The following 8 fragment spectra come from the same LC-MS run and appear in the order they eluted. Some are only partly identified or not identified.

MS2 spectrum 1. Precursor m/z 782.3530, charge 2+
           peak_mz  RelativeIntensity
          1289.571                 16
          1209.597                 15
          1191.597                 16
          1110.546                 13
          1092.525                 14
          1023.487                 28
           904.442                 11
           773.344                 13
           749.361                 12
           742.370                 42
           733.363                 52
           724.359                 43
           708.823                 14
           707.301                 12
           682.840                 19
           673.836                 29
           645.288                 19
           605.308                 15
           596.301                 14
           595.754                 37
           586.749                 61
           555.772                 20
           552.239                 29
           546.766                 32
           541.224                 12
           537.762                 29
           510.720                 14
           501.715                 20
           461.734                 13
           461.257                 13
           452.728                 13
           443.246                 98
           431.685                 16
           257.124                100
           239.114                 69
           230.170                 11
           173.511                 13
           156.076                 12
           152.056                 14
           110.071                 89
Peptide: (tmt)-GSS(ph)PSHSATSVHT (0.95)
Organism: Homo sapiens
Specificity: one end was not made by the enzyme
Peak labels: 257.124 y2, 1023.487 y10, 595.754 y11 2+, 541.224 b3, 431.685 b6 2+, 510.720 b8 2+, 239.114 y2-H2O, 1092.525 y11-H3PO4, 546.766 y11-H3PO4 2+, 586.749 y11-H2O 2+, 443.246 b3-H3PO4, 707.301 b5-H2O, 461.734 b8-H3PO4 2+, 501.715 b8-H2O 2+, 552.239 b9-H2O 2+, 1110.546 b10-H3PO4, 555.772 b10-H3PO4 2+, 1209.597 b11-H3PO4, 1289.571 b11-H2O, 605.308 b11-H3PO4 2+, 645.288 b11-H2O 2+, 673.836 b12-H3PO4 2+, 733.363 precursor-H3PO4 2+, 773.344 precursor-H2O 2+, 110.071 imm H, 230.170 whole tag

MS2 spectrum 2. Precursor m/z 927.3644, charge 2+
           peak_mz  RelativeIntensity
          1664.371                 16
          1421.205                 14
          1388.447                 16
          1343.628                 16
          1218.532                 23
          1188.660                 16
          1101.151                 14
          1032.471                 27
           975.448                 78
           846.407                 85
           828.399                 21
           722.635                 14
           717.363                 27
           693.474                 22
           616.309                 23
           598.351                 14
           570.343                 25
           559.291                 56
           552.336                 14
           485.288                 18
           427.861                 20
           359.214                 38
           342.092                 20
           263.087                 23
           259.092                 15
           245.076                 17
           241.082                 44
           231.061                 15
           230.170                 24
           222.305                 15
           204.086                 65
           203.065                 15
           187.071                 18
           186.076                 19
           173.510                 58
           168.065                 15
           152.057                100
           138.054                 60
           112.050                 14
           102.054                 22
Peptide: (tmt)-EAEGTEEGGEEEDDE (0.99)
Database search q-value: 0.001
Organism: Homo sapiens
Specificity: one end was not made by the enzyme
Peak labels: 263.087 y2, 359.214 b1, 559.291 b3, 616.309 b4, 717.363 b5, 846.407 b6, 975.448 b7, 1032.471 b8, 1218.532 b10, 245.076 y2-H2O, 828.399 b6-H2O, 102.054 imm E, 230.170 whole tag

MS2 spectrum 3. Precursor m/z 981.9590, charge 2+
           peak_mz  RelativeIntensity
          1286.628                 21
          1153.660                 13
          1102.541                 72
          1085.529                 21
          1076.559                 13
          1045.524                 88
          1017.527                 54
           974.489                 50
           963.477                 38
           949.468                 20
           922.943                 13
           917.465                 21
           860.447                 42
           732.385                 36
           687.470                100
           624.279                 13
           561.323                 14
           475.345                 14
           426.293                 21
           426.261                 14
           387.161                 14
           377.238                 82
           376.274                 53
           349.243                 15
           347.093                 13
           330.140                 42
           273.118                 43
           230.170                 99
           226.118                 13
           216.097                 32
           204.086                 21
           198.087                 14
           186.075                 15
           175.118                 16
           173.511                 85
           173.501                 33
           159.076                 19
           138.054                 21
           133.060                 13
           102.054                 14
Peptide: (tmt)-FPSGNQGGAGPSQGSGGGTGG (0.99)
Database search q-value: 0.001
Organism: Homo sapiens
Specificity: one end was not made by the enzyme
Peak labels: 133.060 y2, 377.238 b1, 561.323 b3, 732.385 b5, 860.447 b6, 917.465 b7, 974.489 b8, 1045.524 b9, 1102.541 b10, 1286.628 b12, 216.097 y3-H2O, 273.118 y4-H2O, 330.140 y5-H2O, 387.161 y6-H2O, 349.243 a1, 1017.527 a9, 159.076 internal GT, 226.118 internal AGP, 230.170 whole tag

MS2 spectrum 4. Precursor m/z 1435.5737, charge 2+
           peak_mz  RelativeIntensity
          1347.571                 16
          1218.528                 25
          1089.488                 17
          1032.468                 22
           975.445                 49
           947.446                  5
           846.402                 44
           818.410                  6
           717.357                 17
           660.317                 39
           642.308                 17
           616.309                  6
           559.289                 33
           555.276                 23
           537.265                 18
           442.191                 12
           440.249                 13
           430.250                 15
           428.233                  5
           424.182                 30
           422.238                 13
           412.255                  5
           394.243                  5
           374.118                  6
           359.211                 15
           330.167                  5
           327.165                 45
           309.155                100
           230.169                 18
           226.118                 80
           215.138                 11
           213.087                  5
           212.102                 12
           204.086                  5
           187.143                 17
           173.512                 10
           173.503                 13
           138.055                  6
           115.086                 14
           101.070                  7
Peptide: (tmt)-EAEGTEEGGEEEDDEEMDPQTIDS (0.99)
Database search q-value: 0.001
Organism: Homo sapiens
Specificity: one end was not made by the enzyme
Peak labels: 660.317 y6, 359.211 b1, 430.250 b2, 559.289 b3, 616.309 b4, 717.357 b5, 846.402 b6, 975.445 b7, 1032.468 b8, 1089.488 b9, 1218.528 b10, 1347.571 b11, 642.308 y6-H2O, 818.410 a6, 947.446 a7, 309.155 internal PQT-H2O, 327.165 internal PQT, 330.167 internal TID, 374.118 internal EED, 440.249 internal PQTI, 442.191 internal DPQT, 555.276 internal PQTID, 101.070 imm Q, 230.169 whole tag

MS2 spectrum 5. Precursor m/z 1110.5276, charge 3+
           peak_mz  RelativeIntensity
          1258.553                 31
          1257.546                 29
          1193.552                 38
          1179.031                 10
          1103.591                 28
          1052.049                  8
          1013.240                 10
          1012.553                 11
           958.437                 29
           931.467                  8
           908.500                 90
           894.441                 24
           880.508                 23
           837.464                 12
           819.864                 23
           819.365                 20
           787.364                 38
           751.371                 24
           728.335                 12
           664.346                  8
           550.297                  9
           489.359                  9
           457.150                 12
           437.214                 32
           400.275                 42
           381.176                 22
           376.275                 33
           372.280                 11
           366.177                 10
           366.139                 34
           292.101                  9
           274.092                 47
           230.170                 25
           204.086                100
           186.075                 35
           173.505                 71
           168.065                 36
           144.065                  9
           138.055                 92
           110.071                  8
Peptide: (tmt)-GLP(ox)GPP(ox)GAP(ox)GPQGFQGPPGEP(ox)GEP(ox)GASGPM(ox)GPR (0.35); other (0.65)
Peak labels: 958.437 y10, 1257.546 y13, 819.365 y17 2+, 400.275 b2, 837.464 b7, 908.500 b8, 894.441 y10-CH4SO, 1193.552 y13-CH4SO, 787.364 y17-CH4SO 2+, 372.280 a2, 880.508 a8, 381.176 internal P(ox)GPP(ox), 230.170 whole tag, 819.864 y17 2+ isotope, 1258.553 y13 isotope

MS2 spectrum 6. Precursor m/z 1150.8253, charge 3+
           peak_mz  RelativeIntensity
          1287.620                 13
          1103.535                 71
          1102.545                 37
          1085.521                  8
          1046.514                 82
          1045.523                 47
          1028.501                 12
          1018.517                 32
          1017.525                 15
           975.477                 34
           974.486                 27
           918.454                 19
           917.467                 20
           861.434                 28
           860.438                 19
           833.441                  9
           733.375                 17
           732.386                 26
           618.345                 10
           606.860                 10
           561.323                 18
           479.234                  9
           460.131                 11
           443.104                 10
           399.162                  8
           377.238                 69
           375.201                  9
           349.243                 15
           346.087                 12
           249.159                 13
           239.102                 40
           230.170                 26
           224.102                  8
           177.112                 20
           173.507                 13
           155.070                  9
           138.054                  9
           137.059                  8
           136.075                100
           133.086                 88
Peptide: (tmt)-FPSGN(deam)QGGAGPSQGSGGGTGGSVYTEDNDDDLYG (0.70); (tmt)-FPSGNQ(deam)GGAGPSQGSGGGTGGSVYTEDNDDDLYG (0.20)
Too few site-determining ions to place the modification firmly.
Organism: Homo sapiens
Peak labels (top candidate): 239.102 y2, 377.238 b1, 561.323 b3, 618.345 b4, 733.375 b5, 861.434 b6, 918.454 b7, 975.477 b8, 1046.514 b9, 1103.535 b10, 1287.620 b12, 1028.501 b9-H2O, 1085.521 b10-H2O, 349.243 a1, 833.441 a6, 1018.517 a9, 346.087 internal DDD, 460.131 internal DNDD, 136.075 imm Y, 230.170 whole tag

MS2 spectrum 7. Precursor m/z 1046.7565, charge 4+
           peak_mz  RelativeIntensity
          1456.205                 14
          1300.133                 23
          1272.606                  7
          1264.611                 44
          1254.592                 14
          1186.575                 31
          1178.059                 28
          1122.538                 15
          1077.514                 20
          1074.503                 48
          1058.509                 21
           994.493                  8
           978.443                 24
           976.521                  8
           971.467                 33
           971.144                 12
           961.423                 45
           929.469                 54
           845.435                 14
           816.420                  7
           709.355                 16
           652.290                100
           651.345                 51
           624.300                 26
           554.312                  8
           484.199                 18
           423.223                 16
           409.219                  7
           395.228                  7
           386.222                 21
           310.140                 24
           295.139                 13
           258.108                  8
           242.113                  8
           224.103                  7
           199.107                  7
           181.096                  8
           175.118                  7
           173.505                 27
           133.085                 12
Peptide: (tmt)-SS(ph)PAPPDLPTPGSAAGVQQEEPETIPERTPADLEFSR at M+1 (0.50); (tmt)-S(ph)SPAPPDLPTPGSAAGVQQEEPETIPERTPADLEFSR at M+1 (0.35)
Too few site-determining ions to place the modification firmly.
Organism: Homo sapiens
Peak labels (top candidate): 175.118 y1, 409.219 y3, 651.345 y5, 709.355 y12 2+, 816.420 y14 2+, 929.469 y16 2+, 1058.509 y18 2+, 1122.538 y19 2+, 1186.575 y20 2+, 1264.611 y22 2+, 1300.133 y23 2+, 1456.205 y27 2+, 971.144 y27 3+, 484.199 b2, 652.290 b4, 961.423 b7, 1074.503 b8, 1272.606 b10, 1178.059 y20-NH3 2+, 386.222 b2-H3PO4, 554.312 b4-H3PO4, 976.521 b8-H3PO4, 1254.592 b10-H2O, 181.096 internal PT-H2O, 199.107 internal PT, 224.103 internal PGS-H2O, 242.113 internal PGS, 258.108 internal QE, 310.140 internal PPD, 423.223 internal PPDL

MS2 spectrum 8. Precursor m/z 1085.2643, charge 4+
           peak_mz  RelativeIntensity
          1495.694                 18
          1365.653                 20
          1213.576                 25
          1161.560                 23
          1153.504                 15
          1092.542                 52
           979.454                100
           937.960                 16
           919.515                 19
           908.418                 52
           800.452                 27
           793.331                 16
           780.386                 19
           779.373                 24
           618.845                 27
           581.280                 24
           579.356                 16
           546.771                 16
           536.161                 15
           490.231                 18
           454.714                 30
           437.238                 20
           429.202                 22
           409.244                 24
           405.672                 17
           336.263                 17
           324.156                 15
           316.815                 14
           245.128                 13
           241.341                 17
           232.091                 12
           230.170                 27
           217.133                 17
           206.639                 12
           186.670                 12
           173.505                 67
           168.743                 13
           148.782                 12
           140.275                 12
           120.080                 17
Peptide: (tmt)-ADDTFEALC(cam)IEPFSSPPELPDVMK(tmt)PQDSGSSANEQA (0.60); other (0.40)
Peak labels: 1213.576 y21 2+, 779.373 b5, 908.418 b6, 979.454 b7, 1092.542 b8, 1365.653 b10, 232.091 internal SGS, 324.156 internal PPE, 437.238 internal PPEL, 800.452 internal PDVMK(tmt), 120.080 imm F, 230.170 whole tag

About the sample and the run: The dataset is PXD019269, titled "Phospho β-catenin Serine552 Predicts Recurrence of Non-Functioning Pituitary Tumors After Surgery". Sample organism: Homo sapiens. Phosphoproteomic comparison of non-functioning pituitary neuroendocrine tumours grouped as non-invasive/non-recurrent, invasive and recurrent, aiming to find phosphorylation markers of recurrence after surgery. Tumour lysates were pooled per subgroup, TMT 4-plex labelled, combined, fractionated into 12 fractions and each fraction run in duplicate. The sample: material: pituitary tumour tissue; clinical group: non-functioning pituitary tumour; extract: TiO2 phosphopeptide enrichment; tmt channels: non-invasive/non-recurrent (126), invasive (127, 129), recurrent (130); fraction: bRPLC fraction 2. Proteins were proteolysed with trypsin. Precursors were fragmented using HCD; instrument: LTQ Orbitrap.